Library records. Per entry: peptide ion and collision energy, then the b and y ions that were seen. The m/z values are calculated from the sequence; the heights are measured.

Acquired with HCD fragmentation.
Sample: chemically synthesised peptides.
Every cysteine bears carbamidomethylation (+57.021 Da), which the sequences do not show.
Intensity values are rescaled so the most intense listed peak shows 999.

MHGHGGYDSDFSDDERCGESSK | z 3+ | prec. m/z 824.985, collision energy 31
* 147.113 / 269 y1
* 234.145 / 168 y2
* 269.107 / 999 b2
* 321.177 / 228 y3
* 326.128 / 262 b3
* 428.164 / 53 b8++
* 463.187 / 138 b4
* 476.711 / 498 y8++
* 507.241 / 74 y5
* 529.193 / 108 b10++
* 534.225 / 71 y9++
* 591.738 / 53 y10++
* 635.254 / 68 y11++
* 667.272 / 55 y6
* 708.788 / 318 y12++
* 766.302 / 70 y13++
* 809.818 / 196 y14++
* 823.373 / 59 y7
* 855.320 / 88 b8
* 867.331 / 51 y15++
* 948.863 / 58 y16++
* 952.415 / 194 y8
* 977.374 / 156 y17++
* 1005.885 / 457 y18++
* 1057.379 / 193 b10
* 1067.442 / 100 y9
* 1074.414 / 240 y19++
* 1076.890 / 81 b19++
* 1102.925 / 512 y20++
* 1182.469 / 68 y10
* 1269.501 / 162 y11
* 1416.570 / 126 y12

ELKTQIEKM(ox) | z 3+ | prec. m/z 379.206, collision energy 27
* 166.053 / 269 y1
* 212.099 / 14 y3++
* 243.134 / 29 b2
* 268.641 / 51 y4++
* 294.148 / 365 y2
* 371.229 / 36 b3
* 423.191 / 999 y3
* 447.242 / 200 y7++
* 485.782 / 11 b8++
* 503.784 / 48 y8++
* 536.275 / 320 y4
* 600.335 / 39 b5
* 664.333 / 16 y5
* 765.381 / 45 y6

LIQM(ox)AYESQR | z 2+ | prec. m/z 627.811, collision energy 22
* 175.119 / 34 y1
* 227.175 / 156 b2
* 303.178 / 25 y2
* 341.661 / 1 y5++
* 355.234 / 131 b3
* 377.180 / 3 y6++
* 390.210 / 153 y3
* 450.698 / 4 y7++
* 502.269 / 73 b4
* 514.727 / 999 y8++
* 519.252 / 162 y4
* 571.269 / 133 y9++
* 573.307 / 86 b5
* 682.315 / 184 y5
* 736.370 / 38 b6
* 753.353 / 155 y6
* 865.412 / 31 b7
* 900.388 / 176 y7
* 952.444 / 6 b8
* 1028.447 / 207 y8
* 1080.503 / 9 b9
* 1141.531 / 6 y9

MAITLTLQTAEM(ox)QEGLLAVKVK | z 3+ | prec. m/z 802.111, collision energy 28
* 147.113 / 120 y1
* 203.085 / 639 b2
* 246.181 / 100 y2
* 316.169 / 204 b3
* 374.276 / 213 y3
* 417.217 / 222 b4
* 530.301 / 79 b5
* 544.382 / 149 y5
* 657.466 / 107 y6
* 716.397 / 115 y13++
* 766.921 / 95 y14++
* 827.571 / 168 y8
* 830.951 / 235 y15++
* 887.493 / 330 y16++
* 938.016 / 811 y17++
* 956.614 / 84 y9
* 994.558 / 522 y18++
* 1045.082 / 999 y19++
* 1084.672 / 88 y10
* 1101.624 / 261 y20++
* 1137.143 / 117 y21++

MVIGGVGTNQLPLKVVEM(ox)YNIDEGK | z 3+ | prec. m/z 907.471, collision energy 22
* 147.113 / 48 y1
* 231.116 / 832 b2
* 344.200 / 226 b3
* 401.222 / 144 b4
* 458.243 / 111 b5
* 557.312 / 278 b6
* 720.856 / 67 y12++
* 825.924 / 305 y14++
* 882.466 / 174 y15++
* 946.495 / 73 y16++
* 985.430 / 87 y8
* 1003.517 / 142 y17++
* 1054.041 / 181 y18++
* 1070.566 / 80 b11
* 1082.551 / 999 y19++
* 1114.472 / 105 y9
* 1132.086 / 137 y20++
* 1160.596 / 300 y21++
* 1189.107 / 858 y22++
* 1245.649 / 741 y23++

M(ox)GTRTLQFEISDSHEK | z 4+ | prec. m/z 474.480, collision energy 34
* 147.113 / 402 y1
* 205.064 / 63 b2
* 207.111 / 67 y3++
* 250.627 / 191 y4++
* 276.155 / 126 y2
* 308.140 / 46 y5++
* 351.656 / 145 y6++
* 402.705 / 183 b7++
* 408.198 / 59 y7++
* 413.214 / 152 y3
* 476.239 / 45 b8++
* 500.246 / 544 y4
* 546.254 / 37 y9++
* 563.261 / 57 b5
* 615.273 / 345 y5
* 676.345 / 211 b6
* 702.305 / 999 y6
* 804.403 / 318 b7
* 815.389 / 279 y7
* 944.432 / 68 y8
* 951.472 / 93 b8
* 1080.514 / 63 b9

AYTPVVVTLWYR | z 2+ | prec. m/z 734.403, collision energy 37
* 175.119 / 172 y1
* 235.108 / 508 b2
* 336.155 / 111 b3
* 338.182 / 88 y2
* 433.208 / 7 b4
* 524.262 / 142 y3
* 532.277 / 8 b5
* 566.829 / 15 y9++
* 637.346 / 144 y4
* 738.393 / 481 y5
* 837.462 / 715 y6
* 936.530 / 999 y7
* 1035.599 / 329 y8
* 1132.651 / 843 y9
* 1233.699 / 76 y10